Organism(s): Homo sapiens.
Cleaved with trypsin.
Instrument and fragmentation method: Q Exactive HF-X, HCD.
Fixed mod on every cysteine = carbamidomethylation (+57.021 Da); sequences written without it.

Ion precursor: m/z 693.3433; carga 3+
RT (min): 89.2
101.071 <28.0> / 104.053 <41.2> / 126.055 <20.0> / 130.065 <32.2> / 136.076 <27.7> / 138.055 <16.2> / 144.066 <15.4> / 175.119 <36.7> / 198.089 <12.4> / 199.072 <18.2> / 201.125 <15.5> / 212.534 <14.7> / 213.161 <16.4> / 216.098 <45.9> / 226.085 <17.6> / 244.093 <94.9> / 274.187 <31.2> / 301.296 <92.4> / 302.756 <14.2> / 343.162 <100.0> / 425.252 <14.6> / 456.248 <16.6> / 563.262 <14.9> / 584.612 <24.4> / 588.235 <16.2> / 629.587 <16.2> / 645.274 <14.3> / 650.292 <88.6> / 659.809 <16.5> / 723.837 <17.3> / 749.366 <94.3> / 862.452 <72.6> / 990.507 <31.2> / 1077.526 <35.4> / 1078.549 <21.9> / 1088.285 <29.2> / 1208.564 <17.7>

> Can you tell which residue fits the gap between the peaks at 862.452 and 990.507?
The gap amounts to 128.055; the matching residue is glutamine (Q) at residue mass 128.059.

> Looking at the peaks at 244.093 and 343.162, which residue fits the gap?
The observed gap, 99.069, agrees with the residue mass of valine (V), 99.068.

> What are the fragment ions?
175.119 -> y1 +R; 274.187 -> y2 +V; 563.262 -> y4 +CE; 650.292 -> y5 +S; 749.366 -> y6 +V; 862.452 -> y7 +I; 990.507 -> y8 +Q; 1077.526 -> y9 +S; 1208.564 -> y10 +M; 244.093 -> b2 +NE; 343.162 -> b3 +V; 456.248 -> b4 +I; 659.809 -> y11-18^2; 723.837 -> y12-18^2; 226.085 -> b2-18; 216.098 -> a2; 201.125 -> internal IS; 213.161 -> internal VI; 101.071 -> immonium Q; 104.053 -> immonium M

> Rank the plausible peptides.
NEVISAQQMSQIVSCEVR (confident, 99%)

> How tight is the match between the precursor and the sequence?
The theoretical value, m/z 693.3384, yields a relative error of +7.1 ppm.

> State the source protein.
Cysteine-rich secretory protein LCCL domain-containing 1 (CRISPLD1, Q9H336), residues 281 to 298.

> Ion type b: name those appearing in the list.
b2, b3 and b4.

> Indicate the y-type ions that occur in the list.
y1, y2, y4, y5, y6, y7, y8, y9 and y10.